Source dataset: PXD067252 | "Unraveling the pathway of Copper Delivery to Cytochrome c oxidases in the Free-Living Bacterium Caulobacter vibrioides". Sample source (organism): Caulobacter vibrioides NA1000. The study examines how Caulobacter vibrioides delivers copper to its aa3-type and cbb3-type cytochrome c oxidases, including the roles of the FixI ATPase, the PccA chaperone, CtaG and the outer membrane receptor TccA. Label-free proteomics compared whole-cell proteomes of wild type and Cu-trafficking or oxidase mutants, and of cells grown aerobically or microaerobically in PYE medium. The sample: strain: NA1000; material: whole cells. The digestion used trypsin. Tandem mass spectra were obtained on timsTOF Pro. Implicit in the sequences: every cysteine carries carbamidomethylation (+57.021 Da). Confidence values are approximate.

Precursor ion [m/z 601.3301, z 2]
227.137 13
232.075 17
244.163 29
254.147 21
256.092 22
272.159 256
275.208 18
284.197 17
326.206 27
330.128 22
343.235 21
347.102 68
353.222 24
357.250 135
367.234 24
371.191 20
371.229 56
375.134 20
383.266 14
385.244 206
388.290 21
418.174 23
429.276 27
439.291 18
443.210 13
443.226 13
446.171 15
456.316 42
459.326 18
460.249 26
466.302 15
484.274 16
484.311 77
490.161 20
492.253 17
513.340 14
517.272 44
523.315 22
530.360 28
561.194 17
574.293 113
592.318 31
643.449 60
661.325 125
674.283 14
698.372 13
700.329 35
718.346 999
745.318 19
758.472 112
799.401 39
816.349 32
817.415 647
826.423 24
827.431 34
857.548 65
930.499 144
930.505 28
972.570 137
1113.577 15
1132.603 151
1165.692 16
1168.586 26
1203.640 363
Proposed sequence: TGLIVGSGGPSTR
Assignment confidence: confident
Elemental formula: C50H88N16O18; Error: -0.5 ppm; Bond coverage: 7 of 12; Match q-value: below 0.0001; Source protein: 3-oxoacyl-[acyl-carrier-protein] synthase 1 (CCNA_03835, A0A0H3CCM3); Location: 98-110; Species: Caulobacter vibrioides; Measured neutral mass: 1200.646 Da; Stretches of unproven order: T1-L3, P10-R13
Peak identities:
| m/z | ion |
|---|---|
| 244.163 | a3 |
| 254.147 | b3-H2O |
| 272.159 | b3 |
| 284.197 | GLI internal |
| 357.250 | a4 |
| 367.234 | b4-H2O |
| 383.266 | GLIV internal |
| 385.244 | b4 |
| 443.226 | y4-NH3 |
| 456.316 | a5 |
| 460.249 | y4 |
| 466.302 | b5-H2O |
| 484.311 | b5 |
| 517.272 | y5 |
| 574.293 | y6 |
| 592.318 | precursor-H2O^2+ |
| 661.325 | y7 |
| 700.329 | y8-H2O |
| 718.346 | y8 |
| 799.401 | y9-H2O |
| 817.415 | y9 |
| 930.499 | y10 |
Further peaks fit a co-eluting peptide: ACDVDLAALKK, 2+, precursor 602.33. Ions: b2 232.075, y2 275.208, b3 347.102, y3 388.290, b4 446.171, y4 459.326, b5 561.194, y6 643.449, b6 674.283, b7 745.318, y7 758.472, b8 816.349, y8 857.548, y9 972.570, y10 1132.603